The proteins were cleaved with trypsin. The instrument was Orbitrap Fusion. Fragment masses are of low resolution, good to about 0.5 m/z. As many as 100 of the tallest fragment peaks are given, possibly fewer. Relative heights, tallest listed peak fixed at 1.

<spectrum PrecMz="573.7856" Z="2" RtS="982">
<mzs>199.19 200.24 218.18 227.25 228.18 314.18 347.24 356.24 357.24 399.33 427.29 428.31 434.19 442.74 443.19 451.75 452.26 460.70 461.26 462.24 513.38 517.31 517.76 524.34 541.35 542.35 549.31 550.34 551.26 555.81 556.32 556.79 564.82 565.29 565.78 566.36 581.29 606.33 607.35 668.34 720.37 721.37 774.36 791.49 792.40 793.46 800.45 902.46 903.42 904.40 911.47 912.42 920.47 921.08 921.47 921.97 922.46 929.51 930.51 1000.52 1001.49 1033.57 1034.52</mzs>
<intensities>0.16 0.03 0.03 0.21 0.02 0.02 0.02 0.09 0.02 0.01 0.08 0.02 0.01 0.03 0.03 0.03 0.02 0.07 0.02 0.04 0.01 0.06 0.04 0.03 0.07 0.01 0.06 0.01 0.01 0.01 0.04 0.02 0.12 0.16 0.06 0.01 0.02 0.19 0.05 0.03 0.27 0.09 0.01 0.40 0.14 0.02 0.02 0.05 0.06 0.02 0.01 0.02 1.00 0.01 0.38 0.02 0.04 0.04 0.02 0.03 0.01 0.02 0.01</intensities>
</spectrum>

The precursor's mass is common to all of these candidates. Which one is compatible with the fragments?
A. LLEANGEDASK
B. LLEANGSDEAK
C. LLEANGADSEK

B fits best.

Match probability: 99%
Peak assignments: 199.19: a2, 218.18: y2, 227.25: b2, 347.24: y3, 356.24: b3, 357.24: b3 13C, 427.29: b4, 428.31: b4 13C, 462.24: y4, 517.31: y10^2, 524.34: b5-NH3, 541.35: b5, 542.35: b5 13C, 549.31: y5, 550.34: y5 13C, 564.82: precursor-H2O^2, 606.33: y6, 607.35: y6 13C, 668.34: b7-NH3, 720.37: y7, 721.37: y7 13C, 791.49: y8, 792.40: y8 13C, 800.45: b8, 902.46: y9-H2O, 903.42: y9-NH3, 904.40: y9-NH3 13C, 912.42: b9-NH3, 920.47: y9, 929.51: b9, 930.51: b9 13C, 1000.52: b10, 1001.49: b10 13C, 1033.57: y10, 1034.52: y10 13C